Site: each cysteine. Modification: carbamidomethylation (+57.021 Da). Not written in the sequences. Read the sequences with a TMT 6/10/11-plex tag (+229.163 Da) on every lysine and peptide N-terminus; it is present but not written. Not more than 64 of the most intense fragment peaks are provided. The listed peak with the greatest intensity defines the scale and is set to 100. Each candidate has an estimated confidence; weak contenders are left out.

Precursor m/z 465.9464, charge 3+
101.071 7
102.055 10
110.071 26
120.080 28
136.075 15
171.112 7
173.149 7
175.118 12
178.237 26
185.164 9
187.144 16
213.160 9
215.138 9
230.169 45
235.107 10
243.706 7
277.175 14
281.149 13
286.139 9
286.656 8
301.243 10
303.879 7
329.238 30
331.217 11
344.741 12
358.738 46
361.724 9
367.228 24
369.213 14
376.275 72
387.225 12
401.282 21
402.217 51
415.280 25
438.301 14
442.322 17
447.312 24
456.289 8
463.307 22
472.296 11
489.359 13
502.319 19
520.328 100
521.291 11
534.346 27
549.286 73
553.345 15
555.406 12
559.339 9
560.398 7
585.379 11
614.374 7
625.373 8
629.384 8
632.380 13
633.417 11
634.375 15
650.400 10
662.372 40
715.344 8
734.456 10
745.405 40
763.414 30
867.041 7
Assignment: GDFITIGSK [99%]
Calculated mass: 1394.8175 Da
Bonds covered: 7 of 8
Taxon: Felis catus
Residues whose order the peaks leave open: G1-D2
Matched peaks:
mz,ion
520.328,y3
549.286,b3
376.275,y1
402.217,b2
230.169,cleaved tag
745.405,b5-H2O
662.372,b4
763.414,b5
120.080,Imm-F
463.307,y2
502.319,y3-H2O
187.144,int IT-CO
634.375,a4
633.417,y4
521.291,a3
734.456,y5
215.138,int IT
171.112,int IG

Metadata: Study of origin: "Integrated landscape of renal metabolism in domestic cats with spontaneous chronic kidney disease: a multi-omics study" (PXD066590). The origin of the sample is Felis catus. The digest was prepared with trypsin. The instrument was Orbitrap Fusion Lumos.